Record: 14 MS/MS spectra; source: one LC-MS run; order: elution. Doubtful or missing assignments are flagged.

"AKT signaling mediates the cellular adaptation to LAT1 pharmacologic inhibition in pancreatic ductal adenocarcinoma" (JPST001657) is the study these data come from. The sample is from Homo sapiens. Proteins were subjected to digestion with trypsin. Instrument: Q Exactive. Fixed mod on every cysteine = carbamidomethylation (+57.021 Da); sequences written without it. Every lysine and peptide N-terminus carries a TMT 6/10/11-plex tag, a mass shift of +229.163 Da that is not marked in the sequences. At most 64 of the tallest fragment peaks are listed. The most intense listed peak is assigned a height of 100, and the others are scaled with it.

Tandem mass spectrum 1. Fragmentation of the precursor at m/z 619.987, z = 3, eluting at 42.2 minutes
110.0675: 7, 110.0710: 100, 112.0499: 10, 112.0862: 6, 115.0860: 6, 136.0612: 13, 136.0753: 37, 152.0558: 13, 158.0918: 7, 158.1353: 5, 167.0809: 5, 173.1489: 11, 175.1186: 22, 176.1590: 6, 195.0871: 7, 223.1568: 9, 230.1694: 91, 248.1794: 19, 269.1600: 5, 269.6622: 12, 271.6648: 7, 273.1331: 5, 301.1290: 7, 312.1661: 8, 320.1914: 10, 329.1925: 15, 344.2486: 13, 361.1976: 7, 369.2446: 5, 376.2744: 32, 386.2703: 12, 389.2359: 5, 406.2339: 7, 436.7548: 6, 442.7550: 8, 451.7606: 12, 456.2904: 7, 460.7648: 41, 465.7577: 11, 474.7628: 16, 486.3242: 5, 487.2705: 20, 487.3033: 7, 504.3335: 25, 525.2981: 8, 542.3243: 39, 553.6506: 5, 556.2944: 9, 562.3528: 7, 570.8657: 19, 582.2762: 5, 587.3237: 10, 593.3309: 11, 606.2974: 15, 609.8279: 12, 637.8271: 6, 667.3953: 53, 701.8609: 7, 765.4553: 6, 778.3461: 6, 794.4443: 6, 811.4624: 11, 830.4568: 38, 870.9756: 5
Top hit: RSS(ph)PPGHYYQK
Probability correct: 80%
Lower-ranked matches: RS(ph)SPPGHYYQK (10%)
Identified fragments (top candidate): imm(H) 110.0710, imm(R-NH3) 112.0862, imm(Y) 136.0753, int. GH 195.0871, whole tag 230.1694, b3-H3PO4^2 271.6648, int. HY-CO 273.1331, int. HY 301.1290, b4-H3PO4^2 320.1914, y1 376.2744, b1 386.2703, b7-H3PO4^2 465.7577, y2-H2O 486.3242, y2-NH3 487.3033, y2 504.3335, b3-H3PO4 542.3243, p-H3PO4^3 587.3237, y8^2 609.8279, y3 667.3953, y4 830.4568

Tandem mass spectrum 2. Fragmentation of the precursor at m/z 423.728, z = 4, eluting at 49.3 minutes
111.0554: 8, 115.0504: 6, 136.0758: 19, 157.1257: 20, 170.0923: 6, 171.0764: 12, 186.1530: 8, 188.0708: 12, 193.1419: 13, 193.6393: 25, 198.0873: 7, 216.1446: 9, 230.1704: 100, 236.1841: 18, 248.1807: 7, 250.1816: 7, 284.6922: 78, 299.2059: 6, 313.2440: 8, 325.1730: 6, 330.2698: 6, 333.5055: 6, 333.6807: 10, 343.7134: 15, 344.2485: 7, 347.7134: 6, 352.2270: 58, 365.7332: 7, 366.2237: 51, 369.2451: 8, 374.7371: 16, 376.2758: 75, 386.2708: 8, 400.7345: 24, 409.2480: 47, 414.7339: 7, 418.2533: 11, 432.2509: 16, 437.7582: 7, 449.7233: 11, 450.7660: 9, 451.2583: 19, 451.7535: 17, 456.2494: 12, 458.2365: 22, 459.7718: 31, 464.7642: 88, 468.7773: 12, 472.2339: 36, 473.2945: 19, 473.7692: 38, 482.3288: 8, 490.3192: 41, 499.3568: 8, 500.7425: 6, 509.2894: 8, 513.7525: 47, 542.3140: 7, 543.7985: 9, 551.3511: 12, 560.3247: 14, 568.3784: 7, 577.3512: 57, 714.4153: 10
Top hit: RLS(ph)YNTASNK
Probability correct: 99%
Identified fragments: imm(Y) 136.0758, b1^2 193.6393, whole tag 230.1704, b2^2 250.1816, b3-H3PO4^2 284.6922, b3^2 333.6807, b4-H3PO4^2 366.2237, y1 376.2758, b1 386.2708, b5^2 472.2339, y2-NH3 473.2945, b6-H3PO4^2 473.7692, b2-NH3 482.3288, y2 490.3192, b2 499.3568, b7-H3PO4^2 509.2894, b6-H2O^2 513.7525, y3-NH3 560.3247, b3-H3PO4 568.3784, y3 577.3512

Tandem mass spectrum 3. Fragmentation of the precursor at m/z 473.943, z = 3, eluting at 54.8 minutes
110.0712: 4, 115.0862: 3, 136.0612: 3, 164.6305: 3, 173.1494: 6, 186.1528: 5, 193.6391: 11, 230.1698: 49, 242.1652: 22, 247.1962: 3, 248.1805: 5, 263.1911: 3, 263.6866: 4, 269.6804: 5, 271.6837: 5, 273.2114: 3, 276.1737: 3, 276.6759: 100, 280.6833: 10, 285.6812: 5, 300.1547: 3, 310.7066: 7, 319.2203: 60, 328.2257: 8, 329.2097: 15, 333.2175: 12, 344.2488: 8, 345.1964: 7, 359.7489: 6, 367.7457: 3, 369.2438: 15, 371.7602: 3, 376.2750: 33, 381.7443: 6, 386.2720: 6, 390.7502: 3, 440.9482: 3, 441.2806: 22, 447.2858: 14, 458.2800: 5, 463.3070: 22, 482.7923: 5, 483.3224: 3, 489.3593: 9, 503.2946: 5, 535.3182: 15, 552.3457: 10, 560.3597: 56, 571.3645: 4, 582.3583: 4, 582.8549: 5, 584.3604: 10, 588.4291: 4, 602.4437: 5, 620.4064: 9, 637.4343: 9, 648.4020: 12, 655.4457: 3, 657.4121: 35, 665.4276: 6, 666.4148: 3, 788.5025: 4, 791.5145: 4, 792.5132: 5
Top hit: RPS(ph)LPPSK
Probability correct: 99%
Identified fragments: b1^2 193.6391, whole tag 230.1698, b2^2 242.1652, b3-H3PO4^2 276.6759, y3^2 280.6833, y4^2 329.2097, b4-H3PO4^2 333.2175, y1 376.2750, b5-H3PO4^2 381.7443, b1 386.2720, p-H3PO4^3 441.2806, y2 463.3070, b2 483.3224, b3-H3PO4 552.3457, y3 560.3597, y4 657.4121, b4-H3PO4 665.4276

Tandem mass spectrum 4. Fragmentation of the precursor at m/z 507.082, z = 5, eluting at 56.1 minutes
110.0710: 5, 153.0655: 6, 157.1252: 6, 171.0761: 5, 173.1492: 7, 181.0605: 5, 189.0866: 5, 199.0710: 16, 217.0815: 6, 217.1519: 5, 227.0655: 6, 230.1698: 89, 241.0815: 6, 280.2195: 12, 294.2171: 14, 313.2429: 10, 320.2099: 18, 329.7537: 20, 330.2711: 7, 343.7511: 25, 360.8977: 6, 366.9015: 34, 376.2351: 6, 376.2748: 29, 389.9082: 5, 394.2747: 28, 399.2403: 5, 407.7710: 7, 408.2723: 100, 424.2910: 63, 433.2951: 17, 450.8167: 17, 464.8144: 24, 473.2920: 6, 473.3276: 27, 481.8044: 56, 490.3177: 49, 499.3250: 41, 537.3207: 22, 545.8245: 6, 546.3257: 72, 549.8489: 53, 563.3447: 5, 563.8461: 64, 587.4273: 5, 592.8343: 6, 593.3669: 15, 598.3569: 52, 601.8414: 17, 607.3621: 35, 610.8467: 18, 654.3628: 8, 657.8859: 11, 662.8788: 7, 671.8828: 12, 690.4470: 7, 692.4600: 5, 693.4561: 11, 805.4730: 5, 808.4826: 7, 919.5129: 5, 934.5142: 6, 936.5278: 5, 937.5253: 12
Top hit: KVELS(ph)ESEEDKGGK
Probability correct: 99%
Identified fragments: int. ES-CO 189.0866, int. ES-H2O 199.0710, int. ES 217.0815, y2^2 217.1519, whole tag 230.1698, b1^2 294.2171, b2^2 343.7511, y1 376.2748, b3^2 408.2723, y4^2 424.2910, y2 433.2951, b4^2 464.8144, y3-NH3 473.2920, y5^2 481.8044, y3 490.3177, b5-H3PO4^2 499.3250, y6-H2O^2 537.3207, y6^2 546.3257, b6-H3PO4^2 563.8461, b1 587.4273, y7-H2O^2 601.8414, b7-H3PO4^2 607.3621, y7^2 610.8467, y8^2 654.3628, b8-H3PO4^2 671.8828

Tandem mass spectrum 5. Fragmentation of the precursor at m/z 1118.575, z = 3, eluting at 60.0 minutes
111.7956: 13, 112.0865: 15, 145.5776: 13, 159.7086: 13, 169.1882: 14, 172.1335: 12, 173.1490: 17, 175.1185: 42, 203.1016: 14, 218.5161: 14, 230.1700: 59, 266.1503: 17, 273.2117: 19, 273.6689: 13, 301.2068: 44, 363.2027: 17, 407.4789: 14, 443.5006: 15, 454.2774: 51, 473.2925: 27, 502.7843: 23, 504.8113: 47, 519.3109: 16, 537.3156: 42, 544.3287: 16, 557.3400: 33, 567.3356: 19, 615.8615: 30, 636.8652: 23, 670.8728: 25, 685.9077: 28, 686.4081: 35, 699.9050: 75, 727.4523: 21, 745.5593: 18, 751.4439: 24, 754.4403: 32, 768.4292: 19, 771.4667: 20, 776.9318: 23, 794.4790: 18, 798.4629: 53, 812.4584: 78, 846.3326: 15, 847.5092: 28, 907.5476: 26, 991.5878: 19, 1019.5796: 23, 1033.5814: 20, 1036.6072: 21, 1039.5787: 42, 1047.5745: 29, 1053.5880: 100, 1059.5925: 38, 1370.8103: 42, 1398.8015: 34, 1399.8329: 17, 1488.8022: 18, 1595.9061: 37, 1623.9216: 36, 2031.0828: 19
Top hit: AATAARPPAPPPAPQPPSPT(ph)PS(ph)PPRPTLAR
Probability correct: 60%
Lower-ranked matches: AATAARPPAPPPAPQPPS(ph)PTPS(ph)PPRPTLAR (30%)
Identified fragments (top candidate): imm(R-NH3) 112.0865, y1 175.1185, whole tag 230.1700, int. PPA 266.1503, a1 273.2117, b1 301.2068, int. PPAP 363.2027, y8^2 454.2774, b3 473.2925, y10-H3PO4^2 537.3156, b4 544.3287, y5 557.3400, b10^2 567.3356, b11^2 615.8615, b13^2 699.9050, b6-NH3 754.4403, b6 771.4667, b15^2 812.4584, y8 907.5476, b9-NH3 1019.5796, b9 1036.6072, a13 1370.8103, b13 1398.8015, b15 1623.9216

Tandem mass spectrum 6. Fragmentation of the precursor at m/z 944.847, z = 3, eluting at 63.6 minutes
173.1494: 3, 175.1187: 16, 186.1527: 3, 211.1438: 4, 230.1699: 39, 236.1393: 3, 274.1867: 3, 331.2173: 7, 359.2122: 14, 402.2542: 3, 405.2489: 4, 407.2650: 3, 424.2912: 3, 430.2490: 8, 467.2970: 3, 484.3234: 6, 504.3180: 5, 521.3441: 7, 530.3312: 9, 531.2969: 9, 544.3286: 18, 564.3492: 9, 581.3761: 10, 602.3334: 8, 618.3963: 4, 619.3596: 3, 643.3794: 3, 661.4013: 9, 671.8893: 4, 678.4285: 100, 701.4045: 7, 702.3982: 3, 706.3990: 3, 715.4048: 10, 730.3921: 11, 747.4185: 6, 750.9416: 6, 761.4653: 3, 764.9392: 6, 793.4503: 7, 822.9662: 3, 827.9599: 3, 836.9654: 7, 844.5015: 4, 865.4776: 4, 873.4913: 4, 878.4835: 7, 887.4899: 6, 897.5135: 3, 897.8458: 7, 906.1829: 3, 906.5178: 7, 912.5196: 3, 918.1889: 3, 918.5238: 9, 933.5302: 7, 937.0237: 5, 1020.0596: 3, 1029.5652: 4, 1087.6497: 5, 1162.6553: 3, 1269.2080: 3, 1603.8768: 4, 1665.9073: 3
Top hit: EATAQKPTGSVGSTVTT(ph)PPPLVR
Probability correct: 85%
Lower-ranked matches: EATAQKPTGSVGSTVT(ph)TPPPLVR (10%)
Identified fragments (top candidate): y1 175.1187, int. PL 211.1438, whole tag 230.1699, y2 274.1867, a1 331.2173, b1 359.2122, a2 402.2542, int. PPPL 405.2489, int. PPLV 407.2650, b2 430.2490, y4-NH3 467.2970, y4 484.3234, int. PPPLV 504.3180, b3 531.2969, b6^2 544.3286, y5-NH3 564.3492, y5 581.3761, b4 602.3334, b8^2 643.3794, y6-NH3 661.4013, b9^2 671.8893, y6 678.4285, a5 702.3982, b10-H2O^2 706.3990, b10^2 715.4048, b5 730.3921, y7-H3PO4 761.4653, b11^2 764.9392, b12^2 793.4503, b13-H2O^2 827.9599, b13^2 836.9654, b14-H2O^2 878.4835, b14^2 887.4899, b15^2 937.0237, b6 1087.6497

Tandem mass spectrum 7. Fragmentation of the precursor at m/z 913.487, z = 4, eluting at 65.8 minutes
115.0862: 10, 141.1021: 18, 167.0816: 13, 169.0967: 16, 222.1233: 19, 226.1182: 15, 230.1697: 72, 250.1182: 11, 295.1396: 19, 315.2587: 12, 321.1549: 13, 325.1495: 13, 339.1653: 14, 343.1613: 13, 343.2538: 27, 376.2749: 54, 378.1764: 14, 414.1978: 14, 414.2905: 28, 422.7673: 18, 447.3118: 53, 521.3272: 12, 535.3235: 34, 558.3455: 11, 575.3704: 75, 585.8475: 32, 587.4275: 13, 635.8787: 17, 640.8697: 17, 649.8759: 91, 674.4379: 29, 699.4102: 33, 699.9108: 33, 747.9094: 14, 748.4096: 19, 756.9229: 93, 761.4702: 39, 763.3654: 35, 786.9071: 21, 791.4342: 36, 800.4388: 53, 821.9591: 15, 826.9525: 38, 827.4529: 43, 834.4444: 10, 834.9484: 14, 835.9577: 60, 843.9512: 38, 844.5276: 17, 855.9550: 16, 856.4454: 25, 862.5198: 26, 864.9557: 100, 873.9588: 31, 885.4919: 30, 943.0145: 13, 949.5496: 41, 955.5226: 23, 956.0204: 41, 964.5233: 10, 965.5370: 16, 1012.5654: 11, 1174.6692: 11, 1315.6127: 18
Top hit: KQEGPATQVDSAVGTLPATS(ph)PQSTSVQAK
Probability correct: 65%
Lower-ranked matches: KQEGPATQVDSAVGT(ph)LPATSPQSTSVQAK (20%); KQEGPATQVDSAVGTLPAT(ph)SPQSTSVQAK (15%)
Identified fragments (top candidate): int. PA-CO 141.1021, int. PA 169.0967, int. PQ 226.1182, whole tag 230.1697, int. QVD 343.1613, y1 376.2749, int. PQST 414.1978, b3^2 422.7673, y2 447.3118, b6^2 535.3235, y3-NH3 558.3455, y3 575.3704, b7^2 585.8475, b1 587.4275, b8-H2O^2 640.8697, b8^2 649.8759, y4 674.4379, b9^2 699.4102, b9^2 M+1 699.9108, b10-NH3^2 748.4096, b10^2 756.9229, y5 761.4702, b11-H2O^2 791.4342, b11^2 800.4388, b12-H2O^2 826.9525, b12-H2O^2 M+1 827.4529, b12^2 835.9577, b3 844.5276, y6 862.5198, b13^2 885.4919, y7 949.5496, b15-H2O^2 955.5226, b15-NH3^2 956.0204, b15^2 964.5233, y9 1174.6692

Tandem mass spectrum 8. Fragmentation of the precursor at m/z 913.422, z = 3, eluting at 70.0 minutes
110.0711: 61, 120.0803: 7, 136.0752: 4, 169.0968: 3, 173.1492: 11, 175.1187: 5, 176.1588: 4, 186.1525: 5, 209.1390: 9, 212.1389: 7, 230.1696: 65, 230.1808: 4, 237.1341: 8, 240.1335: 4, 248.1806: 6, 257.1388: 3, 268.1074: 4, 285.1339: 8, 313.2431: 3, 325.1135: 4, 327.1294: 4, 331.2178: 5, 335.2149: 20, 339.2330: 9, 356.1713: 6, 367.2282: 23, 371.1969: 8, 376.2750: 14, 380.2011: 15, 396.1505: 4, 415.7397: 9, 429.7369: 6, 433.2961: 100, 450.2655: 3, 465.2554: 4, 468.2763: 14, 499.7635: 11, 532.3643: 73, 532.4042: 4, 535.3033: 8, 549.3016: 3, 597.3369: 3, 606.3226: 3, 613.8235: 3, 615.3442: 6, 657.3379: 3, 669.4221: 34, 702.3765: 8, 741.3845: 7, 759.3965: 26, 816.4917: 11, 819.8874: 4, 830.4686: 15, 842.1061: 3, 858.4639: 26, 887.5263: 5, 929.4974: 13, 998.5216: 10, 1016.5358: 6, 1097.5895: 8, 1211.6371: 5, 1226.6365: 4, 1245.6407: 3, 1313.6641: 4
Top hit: HTFSGVAS(ph)VESSS(ph)GEAFHVGK
Probability correct: 55%
Lower-ranked matches: HTFSGVAS(ph)VESS(ph)SGEAFHVGK (30%); something else (15%)
Identified fragments (top candidate): imm(H) 110.0711, imm(F) 120.0803, int. HV-CO 209.1390, whole tag 230.1696, int. HV 237.1341, int. FH-CO 257.1388, int. FH 285.1339, y4^2 335.2149, a1 339.2330, int. AFH 356.1713, b1 367.2282, b5-H2O^2 371.1969, y1 376.2750, b5^2 380.2011, b6^2 429.7369, y2 433.2961, b2-H2O 450.2655, b7^2 465.2554, b2 468.2763, b8-H3PO4^2 499.7635, y3 532.3643, b9-H3PO4^2 549.3016, b3-H2O 597.3369, b10-H3PO4^2 613.8235, b3 615.3442, b11-H3PO4^2 657.3379, y4 669.4221, b4 702.3765, b5-H2O 741.3845, b5 759.3965, y5 816.4917, a6 830.4686, b6 858.4639, y6 887.5263, b7 929.4974, b8-H3PO4 998.5216, b9-H3PO4 1097.5895, b10-H3PO4 1226.6365, b11-H3PO4 1313.6641

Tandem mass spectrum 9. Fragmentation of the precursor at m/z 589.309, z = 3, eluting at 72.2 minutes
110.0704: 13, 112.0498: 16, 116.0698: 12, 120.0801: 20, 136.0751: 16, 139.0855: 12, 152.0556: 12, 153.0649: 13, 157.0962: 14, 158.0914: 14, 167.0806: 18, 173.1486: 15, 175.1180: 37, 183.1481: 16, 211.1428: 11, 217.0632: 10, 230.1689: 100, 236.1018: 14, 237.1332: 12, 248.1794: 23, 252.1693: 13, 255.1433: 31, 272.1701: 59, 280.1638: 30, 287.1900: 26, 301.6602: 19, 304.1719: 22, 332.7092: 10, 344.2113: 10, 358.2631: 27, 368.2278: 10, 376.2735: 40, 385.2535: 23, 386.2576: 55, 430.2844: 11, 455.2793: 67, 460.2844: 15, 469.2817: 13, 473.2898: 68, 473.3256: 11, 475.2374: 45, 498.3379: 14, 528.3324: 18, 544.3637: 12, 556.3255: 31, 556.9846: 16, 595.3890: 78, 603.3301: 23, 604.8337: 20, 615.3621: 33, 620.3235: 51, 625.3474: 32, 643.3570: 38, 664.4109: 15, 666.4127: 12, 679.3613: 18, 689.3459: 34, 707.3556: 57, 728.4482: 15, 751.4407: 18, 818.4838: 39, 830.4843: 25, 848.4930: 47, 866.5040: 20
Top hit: GVSM(ox)SLPSS(ph)PLLPR
Probability correct: 98%
Identified fragments: y1-NH3 158.0914, y1 175.1180, int. LP-CO 183.1481, int. LP 211.1428, whole tag 230.1689, y2-NH3 255.1433, y2 272.1701, b1 287.1900, y6-H3PO4^2 332.7092, a2 358.2631, y3-NH3 368.2278, y3 385.2535, b2 386.2576, b3-H2O 455.2793, b3 473.2898, y4 498.3379, b4-CH4SO 556.3255, y5 595.3890, b4 620.3235, b5-CH4SO 643.3570, y6-H3PO4 664.4109, a5 679.3613, b5-H2O 689.3459, b5 707.3556, y7-H3PO4 751.4407, y8-H3PO4 848.4930

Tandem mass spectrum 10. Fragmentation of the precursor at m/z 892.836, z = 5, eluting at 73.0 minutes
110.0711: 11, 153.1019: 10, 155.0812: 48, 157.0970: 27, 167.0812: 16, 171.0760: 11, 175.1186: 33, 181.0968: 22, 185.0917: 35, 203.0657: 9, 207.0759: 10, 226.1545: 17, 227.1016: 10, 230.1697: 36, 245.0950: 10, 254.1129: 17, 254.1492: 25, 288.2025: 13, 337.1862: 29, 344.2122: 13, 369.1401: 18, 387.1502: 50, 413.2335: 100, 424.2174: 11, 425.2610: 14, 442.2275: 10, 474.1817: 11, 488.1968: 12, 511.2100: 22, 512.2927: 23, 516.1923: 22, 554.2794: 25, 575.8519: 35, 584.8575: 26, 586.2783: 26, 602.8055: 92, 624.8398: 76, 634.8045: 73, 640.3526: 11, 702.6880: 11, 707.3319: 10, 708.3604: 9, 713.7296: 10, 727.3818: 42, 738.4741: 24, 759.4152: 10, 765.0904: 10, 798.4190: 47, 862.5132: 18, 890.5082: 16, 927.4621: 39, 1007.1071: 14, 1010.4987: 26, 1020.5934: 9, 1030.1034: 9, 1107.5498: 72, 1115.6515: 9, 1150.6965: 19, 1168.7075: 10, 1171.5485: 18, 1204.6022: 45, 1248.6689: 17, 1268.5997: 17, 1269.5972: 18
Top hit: NS(ph)PVTKTPPRDLPTIPGVTS(ph)PSSDEPPM(ox)EASQSHLR
Probability correct: 20%
Lower-ranked matches: NS(ph)PVTKT(ph)PPRDLPTIPGVTSPSSDEPPM(ox)EASQSHLR (20%); NS(ph)PVTKTPPRDLPTIPGVTSPSS(ph)DEPPM(ox)EASQSHLR (15%); NS(ph)PVTKTPPRDLPTIPGVTSPS(ph)SDEPPM(ox)EASQSHLR (10%); something else (35%)
Identified fragments (top candidate): imm(H) 110.0711, int. PG 155.0812, int. GV 157.0970, int. PS-H2O 167.0812, y1 175.1186, int. PS 185.0917, int. SD 203.0657, int. EP 227.1016, whole tag 230.1697, int. PM(ox) 245.0950, int. PGV 254.1492, y2 288.2025, b1 344.2122, int. PSSD 387.1502, b2-H3PO4 413.2335, y3 425.2610, b2 511.2100, y4 512.2927, int. PSSDE 516.1923, y10-CH4SO^2 554.2794, b7-H3PO4^2 584.8575, y10^2 586.2783, y11-CH4SO^2 602.8055, b7-H2O^2 624.8398, y11^2 634.8045, y5 640.3526, b4 707.3319, y6 727.3818, y7 798.4190, y8 927.4621, y9-CH4SO 1010.4987, y10-CH4SO 1107.5498, b7-H3PO4 1168.7075, y10 1171.5485, y11-CH4SO 1204.6022, b7-H2O 1248.6689, y11 1268.5997, y11 M+1 1269.5972

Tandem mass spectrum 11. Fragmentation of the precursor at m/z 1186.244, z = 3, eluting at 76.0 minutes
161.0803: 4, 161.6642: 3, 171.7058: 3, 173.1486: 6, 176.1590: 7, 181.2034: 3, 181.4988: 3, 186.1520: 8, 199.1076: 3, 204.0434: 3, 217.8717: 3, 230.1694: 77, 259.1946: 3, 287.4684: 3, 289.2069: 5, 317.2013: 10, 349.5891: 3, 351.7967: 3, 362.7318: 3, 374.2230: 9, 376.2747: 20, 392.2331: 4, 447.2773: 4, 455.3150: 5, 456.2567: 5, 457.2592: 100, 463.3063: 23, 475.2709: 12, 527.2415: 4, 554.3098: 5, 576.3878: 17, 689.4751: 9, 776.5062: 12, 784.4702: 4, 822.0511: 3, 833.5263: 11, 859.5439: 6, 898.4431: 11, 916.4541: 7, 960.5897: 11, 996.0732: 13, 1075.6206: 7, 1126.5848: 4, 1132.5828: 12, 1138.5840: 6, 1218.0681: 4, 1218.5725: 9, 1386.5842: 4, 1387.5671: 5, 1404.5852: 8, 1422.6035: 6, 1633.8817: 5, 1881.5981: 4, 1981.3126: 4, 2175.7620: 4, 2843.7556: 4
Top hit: SGTPTQDEMMDKPT(ph)SSSVDTM(ox)SLLSK
Probability correct: 85%
Lower-ranked matches: something else (15%)
Identified fragments: int. TP 199.1076, whole tag 230.1694, a1 289.2069, b1 317.2013, b2 374.2230, y1 376.2747, a3 447.2773, int. KP 455.3150, b3-H2O 457.2592, y2 463.3063, b3 475.2709, b4-H2O 554.3098, y3 576.3878, y4 689.4751, y5 776.5062, y6-CH4SO 859.5439, b7-H2O 898.4431, b7 916.4541, y7-CH4SO 960.5897, y8-CH4SO 1075.6206, b19-H3PO4^2 1218.0681, b19-H3PO4^2 M+1 1218.5725, b11-H2O 1404.5852, b11 1422.6035

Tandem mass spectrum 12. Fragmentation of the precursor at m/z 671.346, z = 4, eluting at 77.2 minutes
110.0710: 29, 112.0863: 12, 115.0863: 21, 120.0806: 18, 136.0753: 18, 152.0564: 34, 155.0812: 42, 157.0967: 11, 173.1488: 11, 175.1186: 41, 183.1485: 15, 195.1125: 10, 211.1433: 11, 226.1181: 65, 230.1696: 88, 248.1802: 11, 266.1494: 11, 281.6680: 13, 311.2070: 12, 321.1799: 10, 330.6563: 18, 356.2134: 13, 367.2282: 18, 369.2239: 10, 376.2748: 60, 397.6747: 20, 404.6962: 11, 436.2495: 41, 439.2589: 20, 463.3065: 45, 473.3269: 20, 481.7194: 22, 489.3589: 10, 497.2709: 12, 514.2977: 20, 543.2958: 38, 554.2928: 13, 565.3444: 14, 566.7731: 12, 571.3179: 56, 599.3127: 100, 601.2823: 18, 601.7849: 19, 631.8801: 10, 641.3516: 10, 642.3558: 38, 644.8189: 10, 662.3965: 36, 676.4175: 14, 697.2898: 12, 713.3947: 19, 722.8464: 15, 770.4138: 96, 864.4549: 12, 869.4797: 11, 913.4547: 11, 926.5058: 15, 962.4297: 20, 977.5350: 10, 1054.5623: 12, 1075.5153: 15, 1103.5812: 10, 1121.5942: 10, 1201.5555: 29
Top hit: HS(ph)YPPALGSPGALAGAGVGAAGPLER
Probability correct: 99%
Identified fragments: imm(H) 110.0710, imm(R-NH3) 112.0863, imm(Y) 136.0753, int. PG 155.0812, int. GV 157.0967, y1 175.1186, int. PL-CO 183.1485, int. PP 195.1125, int. PL 211.1433, int. PGA 226.1181, whole tag 230.1696, int. PPA 266.1494, b1 367.2282, b4^2 397.6747, b2-H3PO4 436.2495, b6^2 481.7194, y4-NH3 497.2709, y4 514.2977, y5-NH3 554.2928, b8^2 566.7731, y5 571.3179, b3-H3PO4 599.3127, b9-H2O^2 601.2823, b9-H2O^2 M+1 601.7849, y6 642.3558, b3 697.2898, y7 713.3947, b12^2 722.8464, y8 770.4138, b6-H3PO4 864.4549, y9 869.4797, y10 926.5058, b6 962.4297, b7-H3PO4 977.5350, y12 1054.5623, b7 1075.5153, b9-H3PO4 1121.5942, b9-H2O 1201.5555

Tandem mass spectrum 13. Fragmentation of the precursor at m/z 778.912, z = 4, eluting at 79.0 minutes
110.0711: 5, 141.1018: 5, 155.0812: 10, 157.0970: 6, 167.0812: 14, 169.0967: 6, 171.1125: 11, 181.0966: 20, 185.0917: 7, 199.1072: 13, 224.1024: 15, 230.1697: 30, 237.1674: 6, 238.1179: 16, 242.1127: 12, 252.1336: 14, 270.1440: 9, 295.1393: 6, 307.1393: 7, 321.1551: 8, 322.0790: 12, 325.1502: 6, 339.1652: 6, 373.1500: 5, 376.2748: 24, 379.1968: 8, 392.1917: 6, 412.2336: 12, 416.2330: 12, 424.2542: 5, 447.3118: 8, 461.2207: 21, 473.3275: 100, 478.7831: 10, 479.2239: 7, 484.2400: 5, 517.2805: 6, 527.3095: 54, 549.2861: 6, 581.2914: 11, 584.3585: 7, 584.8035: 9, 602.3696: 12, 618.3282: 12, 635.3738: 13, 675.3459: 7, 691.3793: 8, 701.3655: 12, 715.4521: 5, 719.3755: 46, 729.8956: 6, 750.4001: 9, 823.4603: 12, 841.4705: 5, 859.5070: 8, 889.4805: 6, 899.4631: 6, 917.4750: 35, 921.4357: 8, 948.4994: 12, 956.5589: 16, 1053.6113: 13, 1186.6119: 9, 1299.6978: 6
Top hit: ADTTTPTPTAILAPGS(ph)PASPPGSLEPK
Probability correct: 60%
Lower-ranked matches: ADTTTPTPTAILAPGSPAS(ph)PPGSLEPK (25%); ADTTTPTPT(ph)AILAPGSPASPPGSLEPK (5%)
Identified fragments (top candidate): int. AP-CO 141.1018, int. PG 155.0812, int. SP-CO 157.0970, int. SP-H2O 167.0812, int. AP 169.0967, int. TP-CO 171.1125, int. TP-H2O 181.0966, int. SP 185.0917, int. TP 199.1072, int. PGS-H2O 224.1024, whole tag 230.1697, y2^2 237.1674, int. PGS 242.1127, int. PPG 252.1336, int. PTA 270.1440, int. PGS(ph) 322.0790, int. SPPG 339.1652, y1 376.2748, b2 416.2330, y2 473.3275, y7^2 478.7831, int. PGSLE 484.2400, b3 517.2805, y8^2 527.3095, int. PPGSLE 581.2914, y3-H2O 584.3585, y3 602.3696, b4 618.3282, a5 691.3793, b5-H2O 701.3655, y4 715.4521, b5 719.3755, y6 859.5070, a7 889.4805, b7-H2O 899.4631, b7 917.4750, y7 956.5589, y8 1053.6113, b10 1186.6119, b11 1299.6978

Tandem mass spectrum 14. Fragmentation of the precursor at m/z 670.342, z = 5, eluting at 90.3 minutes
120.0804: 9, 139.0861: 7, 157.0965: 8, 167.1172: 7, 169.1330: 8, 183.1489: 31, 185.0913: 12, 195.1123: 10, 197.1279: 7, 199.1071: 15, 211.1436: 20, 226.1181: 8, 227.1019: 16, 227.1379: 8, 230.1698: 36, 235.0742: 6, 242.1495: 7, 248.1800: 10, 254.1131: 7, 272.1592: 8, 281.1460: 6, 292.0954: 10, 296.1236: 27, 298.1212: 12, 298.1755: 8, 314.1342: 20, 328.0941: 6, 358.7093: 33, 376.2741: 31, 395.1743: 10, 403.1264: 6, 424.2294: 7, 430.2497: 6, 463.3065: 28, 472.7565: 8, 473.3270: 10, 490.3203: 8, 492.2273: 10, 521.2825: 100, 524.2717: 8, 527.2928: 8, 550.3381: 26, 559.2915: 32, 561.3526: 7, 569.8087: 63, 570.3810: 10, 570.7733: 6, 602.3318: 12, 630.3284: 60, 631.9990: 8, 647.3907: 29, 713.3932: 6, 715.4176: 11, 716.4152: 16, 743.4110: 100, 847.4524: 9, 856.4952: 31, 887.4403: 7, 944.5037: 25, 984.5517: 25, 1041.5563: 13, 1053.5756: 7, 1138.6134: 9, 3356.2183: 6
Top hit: EAEALLQSM(ox)GLT(ph)PESPIVPPPMSPSSK
Probability correct: 55%
Lower-ranked matches: EAEALLQSMGLTPESPIVPPPM(ox)S(ph)PSSK (35%)
Identified fragments (top candidate): int. SP-CO 157.0965, int. PP-CO 167.1172, int. VP-CO 169.1330, int. PI-CO 183.1489, int. SP 185.0913, int. PP 195.1123, int. VP 197.1279, int. PE-CO 199.1071, int. PI 211.1436, int. PE 227.1019, whole tag 230.1698, int. SM(ox) 235.0742, int. LQ 242.1495, int. SM(ox)G 292.0954, int. PES-H2O 296.1236, int. SPI 298.1755, int. PES 314.1342, y5-H2O^2 358.7093, y1 376.2741, y6-H2O^2 424.2294, b2 430.2497, y2 463.3065, y7-H2O^2 472.7565, y8-H2O^2 521.2825, int. PESPI 524.2717, y3 550.3381, b3 559.2915, y9-H2O^2 569.8087, a4 602.3318, b4 630.3284, y4 647.3907, a5 715.4176, y5-H2O 716.4152, b5 743.4110, y6-H2O 847.4524, b6 856.4952, y7-H2O 944.5037, b7 984.5517, y8-H2O 1041.5563, b8-H2O 1053.5756, y9-H2O 1138.6134